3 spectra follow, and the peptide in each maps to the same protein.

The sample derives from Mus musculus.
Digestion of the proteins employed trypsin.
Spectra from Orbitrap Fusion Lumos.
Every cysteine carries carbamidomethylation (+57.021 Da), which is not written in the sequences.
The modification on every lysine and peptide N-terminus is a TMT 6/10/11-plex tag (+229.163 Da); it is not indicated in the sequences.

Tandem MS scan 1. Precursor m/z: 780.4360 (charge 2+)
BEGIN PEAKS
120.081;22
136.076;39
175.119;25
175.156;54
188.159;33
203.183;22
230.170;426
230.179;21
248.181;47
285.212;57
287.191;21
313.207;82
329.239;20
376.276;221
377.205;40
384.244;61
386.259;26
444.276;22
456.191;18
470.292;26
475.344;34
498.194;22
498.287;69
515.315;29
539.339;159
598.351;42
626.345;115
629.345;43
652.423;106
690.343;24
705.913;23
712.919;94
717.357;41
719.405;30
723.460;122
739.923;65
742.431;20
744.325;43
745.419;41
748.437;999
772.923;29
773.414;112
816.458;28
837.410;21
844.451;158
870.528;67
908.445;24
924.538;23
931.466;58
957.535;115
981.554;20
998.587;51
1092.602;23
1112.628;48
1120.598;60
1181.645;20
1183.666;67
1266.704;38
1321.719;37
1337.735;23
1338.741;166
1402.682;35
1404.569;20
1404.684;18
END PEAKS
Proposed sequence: M(ox)ANQFALYK [confident, 99%]
Marked peaks:
BEGIN PEAKS
120.081;22 [immonium F]
136.076;39 [immonium Y]
175.119;25 [unassigned]
175.156;54 [unassigned]
188.159;33 [unassigned]
203.183;22 [unassigned]
230.170;426 [intact tag]
230.179;21 [unassigned]
248.181;47 [unassigned]
285.212;57 [unassigned]
287.191;21 [unassigned]
313.207;82 [unassigned]
329.239;20 [unassigned]
376.276;221 [y1]
377.205;40 [b1]
384.244;61 [b2-CH4SO]
386.259;26 [unassigned]
444.276;22 [unassigned]
456.191;18 [unassigned]
470.292;26 [unassigned]
475.344;34 [unassigned]
498.194;22 [unassigned]
498.287;69 [b3-CH4SO]
515.315;29 [unassigned]
539.339;159 [y2]
598.351;42 [unassigned]
626.345;115 [b4-CH4SO]
629.345;43 [unassigned]
652.423;106 [y3]
690.343;24 [b4]
705.913;23 [unassigned]
712.919;94 [unassigned]
717.357;41 [unassigned]
719.405;30 [unassigned]
723.460;122 [y4]
739.923;65 [unassigned]
742.431;20 [unassigned]
744.325;43 [unassigned]
745.419;41 [unassigned]
748.437;999 [p-CH4SO^2]
772.923;29 [unassigned]
773.414;112 [b5-CH4SO]
816.458;28 [unassigned]
837.410;21 [b5]
844.451;158 [b6-CH4SO]
870.528;67 [y5]
908.445;24 [b6]
924.538;23 [unassigned]
931.466;58 [unassigned]
957.535;115 [b7-CH4SO]
981.554;20 [y6-NH3]
998.587;51 [y6]
1092.602;23 [unassigned]
1112.628;48 [y7]
1120.598;60 [b8-CH4SO]
1181.645;20 [unassigned]
1183.666;67 [y8]
1266.704;38 [unassigned]
1321.719;37 [unassigned]
1337.735;23 [unassigned]
1338.741;166 [unassigned]
1402.682;35 [unassigned]
1404.569;20 [unassigned]
1404.684;18 [unassigned]
END PEAKS

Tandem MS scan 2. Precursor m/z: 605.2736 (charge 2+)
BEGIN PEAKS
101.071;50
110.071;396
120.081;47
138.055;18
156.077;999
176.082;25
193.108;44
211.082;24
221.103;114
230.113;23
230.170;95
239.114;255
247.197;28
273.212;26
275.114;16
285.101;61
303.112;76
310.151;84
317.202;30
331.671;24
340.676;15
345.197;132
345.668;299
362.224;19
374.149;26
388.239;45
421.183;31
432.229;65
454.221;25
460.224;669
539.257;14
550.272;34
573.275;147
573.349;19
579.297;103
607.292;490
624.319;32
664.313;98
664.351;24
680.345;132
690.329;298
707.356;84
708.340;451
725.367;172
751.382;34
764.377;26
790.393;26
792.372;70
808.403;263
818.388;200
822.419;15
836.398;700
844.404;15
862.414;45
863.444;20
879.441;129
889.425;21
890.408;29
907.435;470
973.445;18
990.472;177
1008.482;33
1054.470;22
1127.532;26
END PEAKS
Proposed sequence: DDFTQAM(ox)H [confident, 99%]
Marked peaks:
BEGIN PEAKS
101.071;50 [immonium Q]
110.071;396 [immonium H]
120.081;47 [immonium F]
138.055;18 [unassigned]
156.077;999 [y1]
176.082;25 [unassigned]
193.108;44 [unassigned]
211.082;24 [unassigned]
221.103;114 [unassigned]
230.113;23 [internal-TQ]
230.170;95 [intact tag]
239.114;255 [y2-CH4SO]
247.197;28 [unassigned]
273.212;26 [unassigned]
275.114;16 [unassigned]
285.101;61 [y2-H2O]
303.112;76 [y2]
310.151;84 [y3-CH4SO]
317.202;30 [a1]
331.671;24 [unassigned]
340.676;15 [unassigned]
345.197;132 [b1]
345.668;299 [unassigned]
362.224;19 [unassigned]
374.149;26 [y3]
388.239;45 [unassigned]
421.183;31 [unassigned]
432.229;65 [a2]
454.221;25 [unassigned]
460.224;669 [b2]
539.257;14 [y5-CH4SO]
550.272;34 [unassigned]
573.275;147 [p-CH4SO^2]
573.349;19 [unassigned]
579.297;103 [a3]
607.292;490 [b3]
624.319;32 [unassigned]
664.313;98 [unassigned]
664.351;24 [unassigned]
680.345;132 [a4]
690.329;298 [b4-H2O]
707.356;84 [unassigned]
708.340;451 [b4]
725.367;172 [unassigned]
751.382;34 [unassigned]
764.377;26 [unassigned]
790.393;26 [unassigned]
792.372;70 [unassigned]
808.403;263 [a5]
818.388;200 [b5-H2O]
822.419;15 [unassigned]
836.398;700 [b5]
844.404;15 [unassigned]
862.414;45 [unassigned]
863.444;20 [unassigned]
879.441;129 [a6]
889.425;21 [b6-H2O]
890.408;29 [b6-NH3]
907.435;470 [b6]
973.445;18 [unassigned]
990.472;177 [b7-CH4SO]
1008.482;33 [unassigned]
1054.470;22 [b7]
1127.532;26 [unassigned]
END PEAKS

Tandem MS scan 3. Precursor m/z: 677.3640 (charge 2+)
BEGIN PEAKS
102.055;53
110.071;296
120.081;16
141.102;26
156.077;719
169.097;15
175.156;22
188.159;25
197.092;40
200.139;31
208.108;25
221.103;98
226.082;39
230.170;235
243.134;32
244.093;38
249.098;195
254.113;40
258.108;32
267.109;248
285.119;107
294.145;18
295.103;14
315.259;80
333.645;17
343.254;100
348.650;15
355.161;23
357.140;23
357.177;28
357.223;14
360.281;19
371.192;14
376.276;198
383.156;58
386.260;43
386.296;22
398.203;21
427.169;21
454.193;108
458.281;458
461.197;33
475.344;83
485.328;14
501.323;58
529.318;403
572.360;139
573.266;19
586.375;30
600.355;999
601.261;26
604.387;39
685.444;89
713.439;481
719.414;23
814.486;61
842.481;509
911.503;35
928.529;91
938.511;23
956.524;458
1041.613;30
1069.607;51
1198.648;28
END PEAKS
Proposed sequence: LDAAIENIEH [confident, 99%]
Marked peaks:
BEGIN PEAKS
102.055;53 [immonium E]
110.071;296 [immonium H]
120.081;16 [unassigned]
141.102;26 [unassigned]
156.077;719 [y1]
169.097;15 [unassigned]
175.156;22 [unassigned]
188.159;25 [unassigned]
197.092;40 [unassigned]
200.139;31 [unassigned]
208.108;25 [unassigned]
221.103;98 [unassigned]
226.082;39 [internal-EN-H2O]
230.170;235 [intact tag]
243.134;32 [internal-IE]
244.093;38 [internal-EN]
249.098;195 [unassigned]
254.113;40 [unassigned]
258.108;32 [internal-DAA]
267.109;248 [y2-H2O]
285.119;107 [y2]
294.145;18 [unassigned]
295.103;14 [unassigned]
315.259;80 [a1]
333.645;17 [unassigned]
343.254;100 [b1]
348.650;15 [unassigned]
355.161;23 [unassigned]
357.140;23 [unassigned]
357.177;28 [internal-IEN]
357.223;14 [unassigned]
360.281;19 [unassigned]
371.192;14 [internal-DAAI]
376.276;198 [unassigned]
383.156;58 [unassigned]
386.260;43 [unassigned]
386.296;22 [unassigned]
398.203;21 [y3]
427.169;21 [unassigned]
454.193;108 [unassigned]
458.281;458 [b2]
461.197;33 [unassigned]
475.344;83 [unassigned]
485.328;14 [unassigned]
501.323;58 [a3]
529.318;403 [b3]
572.360;139 [a4]
573.266;19 [unassigned]
586.375;30 [unassigned]
600.355;999 [b4]
601.261;26 [unassigned]
604.387;39 [unassigned]
685.444;89 [a5]
713.439;481 [b5]
719.414;23 [unassigned]
814.486;61 [a6]
842.481;509 [b6]
911.503;35 [unassigned]
928.529;91 [a7]
938.511;23 [b7-H2O]
956.524;458 [b7]
1041.613;30 [a8]
1069.607;51 [b8]
1198.648;28 [b9]
END PEAKS

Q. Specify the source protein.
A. Leucine-rich PPR motif-containing protein, mitochondrial (Lrpprc, Q6PB66).

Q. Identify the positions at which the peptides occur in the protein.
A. DDFTQAMH (1080-1087), LDAAIENIEH (1191-1200), MANQFALYK (1242-1250).

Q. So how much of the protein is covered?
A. In residues: 27 of 1392, or 2%.